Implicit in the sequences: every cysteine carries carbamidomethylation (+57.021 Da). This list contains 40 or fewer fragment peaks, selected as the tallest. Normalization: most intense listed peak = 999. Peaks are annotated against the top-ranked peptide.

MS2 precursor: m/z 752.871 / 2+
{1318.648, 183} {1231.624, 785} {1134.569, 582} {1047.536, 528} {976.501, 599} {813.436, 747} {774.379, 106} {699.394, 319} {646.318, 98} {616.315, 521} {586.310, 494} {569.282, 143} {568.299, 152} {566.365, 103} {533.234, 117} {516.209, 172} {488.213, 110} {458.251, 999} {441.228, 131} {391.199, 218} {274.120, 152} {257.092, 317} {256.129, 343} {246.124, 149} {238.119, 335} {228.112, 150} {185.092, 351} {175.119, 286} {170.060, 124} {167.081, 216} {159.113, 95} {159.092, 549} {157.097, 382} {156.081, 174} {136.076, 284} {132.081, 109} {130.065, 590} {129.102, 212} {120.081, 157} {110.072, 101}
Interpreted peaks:
175.119  y1
458.251  y3
586.310  y4
699.394  y5
813.436  y6
976.501  y7
1047.536  y8
1134.569  y9
1231.624  y10
616.315  y10++
1318.648  y11
274.120  b2
441.228  y3-NH3
568.299  y4-H2O
569.282  y4-NH3
246.124  a2
157.097  int SP-CO
167.081  int SP-H2O
185.092  int SP
238.119  int PSA-H2O
256.129  int PSA
391.199  int YNI
533.234  int PSAYN
646.318  int PSAYNI
136.076  imm(Y)
159.092  imm(W)
Rank 1: WSPSAYNIQPWR
Confidence in the match: 99%
Other candidates: none found
PTMs: none
Chemical formula: C71H97N19O18
Calculated mass: 1503.7259 Da
Explained intensity: 79%
Bonds covered: 10 of 11
Order not shown by the fragments: P10-W11

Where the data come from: Enzyme: trypsin. Setup: Q Exactive HF, HCD.